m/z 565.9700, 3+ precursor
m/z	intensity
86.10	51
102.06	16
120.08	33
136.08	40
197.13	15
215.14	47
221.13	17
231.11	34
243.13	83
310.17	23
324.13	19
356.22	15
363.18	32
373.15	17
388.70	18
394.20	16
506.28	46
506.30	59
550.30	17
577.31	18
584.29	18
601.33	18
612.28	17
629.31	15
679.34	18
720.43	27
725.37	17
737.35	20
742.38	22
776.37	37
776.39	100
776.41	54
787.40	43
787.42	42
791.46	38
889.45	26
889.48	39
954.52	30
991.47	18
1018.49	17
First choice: LGLNC[Carbamidomethyl]AIYATIPVYK [0.90]
Formula: C79H126N18O21S
Calculated mass: 1694.9066 Da
Observed mass: 1694.888 Da
Order not shown by the fragments: L1-A6, T10-I11, P12-V13, Y14-K15
Labelled peaks: imm L/I (86.10); imm Y (136.08); y2 (310.17); y4 (506.30); b6-17 (612.28); b6 (629.31); y6 (720.43); b7-17 (725.37); b7 (742.38); y7 (791.46); y8 (954.52)

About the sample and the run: The biological material was derived from Homo sapiens. Digestion protease: trypsin. These spectra were measured on TripleTOF 5600.